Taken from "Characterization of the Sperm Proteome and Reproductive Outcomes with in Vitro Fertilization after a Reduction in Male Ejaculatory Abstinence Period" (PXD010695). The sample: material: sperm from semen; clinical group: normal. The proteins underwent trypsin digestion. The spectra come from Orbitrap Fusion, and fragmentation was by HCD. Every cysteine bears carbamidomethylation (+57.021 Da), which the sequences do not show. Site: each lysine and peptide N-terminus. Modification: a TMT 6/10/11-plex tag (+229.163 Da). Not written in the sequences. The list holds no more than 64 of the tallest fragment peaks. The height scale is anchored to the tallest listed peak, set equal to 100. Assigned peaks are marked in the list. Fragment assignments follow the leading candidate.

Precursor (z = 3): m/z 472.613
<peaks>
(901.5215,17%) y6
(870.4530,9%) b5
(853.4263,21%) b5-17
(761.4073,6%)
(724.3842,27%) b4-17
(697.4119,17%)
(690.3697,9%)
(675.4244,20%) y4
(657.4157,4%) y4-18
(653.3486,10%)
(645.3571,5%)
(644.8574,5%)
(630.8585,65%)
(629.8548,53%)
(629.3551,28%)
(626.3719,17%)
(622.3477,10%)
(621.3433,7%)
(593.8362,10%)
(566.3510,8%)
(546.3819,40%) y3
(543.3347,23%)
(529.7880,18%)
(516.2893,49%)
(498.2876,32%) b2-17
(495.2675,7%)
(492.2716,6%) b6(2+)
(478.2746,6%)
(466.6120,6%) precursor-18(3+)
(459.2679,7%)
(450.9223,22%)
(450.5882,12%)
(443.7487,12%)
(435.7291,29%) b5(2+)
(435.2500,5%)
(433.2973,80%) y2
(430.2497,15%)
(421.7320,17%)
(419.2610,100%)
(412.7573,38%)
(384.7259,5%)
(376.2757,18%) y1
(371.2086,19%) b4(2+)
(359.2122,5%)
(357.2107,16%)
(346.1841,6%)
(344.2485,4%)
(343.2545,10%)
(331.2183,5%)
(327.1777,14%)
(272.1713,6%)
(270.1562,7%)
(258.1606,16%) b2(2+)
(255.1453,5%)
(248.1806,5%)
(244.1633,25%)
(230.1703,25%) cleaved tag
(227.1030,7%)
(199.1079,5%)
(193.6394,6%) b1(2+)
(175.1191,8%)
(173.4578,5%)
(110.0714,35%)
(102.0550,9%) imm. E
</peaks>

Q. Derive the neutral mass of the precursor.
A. Take the m/z, subtract 1.00728, multiply what remains by 3, and you get 1414.817 Da.

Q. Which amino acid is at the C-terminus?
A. Lysine [K].

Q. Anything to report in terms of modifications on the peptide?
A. No, there is none to report.

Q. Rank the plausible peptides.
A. REPEELGK - 0.99
Probable co-eluting peptide: EALM[Oxidation]AHGLGNR (3+, m/z 471.92): y1 175.1191, y3 346.1841, b2 430.2497, y4 459.2679, y5 516.2893, b3 543.3347, y6 653.3486, b4 690.3697, b5 761.4073